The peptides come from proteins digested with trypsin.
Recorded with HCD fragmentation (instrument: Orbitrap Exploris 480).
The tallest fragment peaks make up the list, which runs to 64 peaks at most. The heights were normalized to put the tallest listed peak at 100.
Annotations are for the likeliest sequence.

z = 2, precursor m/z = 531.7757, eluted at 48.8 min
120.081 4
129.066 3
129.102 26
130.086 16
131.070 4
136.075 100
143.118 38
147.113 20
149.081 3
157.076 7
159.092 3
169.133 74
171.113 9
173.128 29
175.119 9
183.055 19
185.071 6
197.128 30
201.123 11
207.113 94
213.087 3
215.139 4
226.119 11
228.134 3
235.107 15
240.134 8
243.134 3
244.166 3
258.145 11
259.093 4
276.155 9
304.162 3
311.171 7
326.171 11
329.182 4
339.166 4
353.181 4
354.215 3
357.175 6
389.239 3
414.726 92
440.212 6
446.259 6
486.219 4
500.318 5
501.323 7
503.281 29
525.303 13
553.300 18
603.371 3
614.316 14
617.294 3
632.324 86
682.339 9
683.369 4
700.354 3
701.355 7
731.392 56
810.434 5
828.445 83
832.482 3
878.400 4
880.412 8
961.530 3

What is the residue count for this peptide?
Its length is 10 residues.

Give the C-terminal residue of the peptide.
The residue is lysine (K).

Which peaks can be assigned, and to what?
y1-H2O+: 129.102
y1-NH3+: 130.086
immonium Y: 136.075
int(GL-CO): 143.118
y1+: 147.113
int(PV-CO): 169.133
int(GL): 171.113
int(PV): 197.128
a2+: 207.113
int(LE-CO): 215.139
int(GGL): 228.134
b2+: 235.107
int(LE): 243.134
y2-H2O+: 258.145
y2+: 276.155
a3+: 304.162
int(PVE): 326.171
int(EGGL): 357.175
y3+: 389.239
y8++: 414.726
int(PVEGG): 440.212
y4+: 446.259
y5+: 503.281
int(PVEGGL): 553.300
y6-H2O+: 614.316
b6+: 617.294
y6+: 632.324
y7+: 731.392
y8-H2O+: 810.434
y8+: 828.445

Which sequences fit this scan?
1. AYPVEGGLEK | 99%

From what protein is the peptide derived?
AB hydrolase-1 domain-containing protein (AXG93_891s1160, A0A176VK77), residues 111 to 120.

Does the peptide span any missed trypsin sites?
None were missed.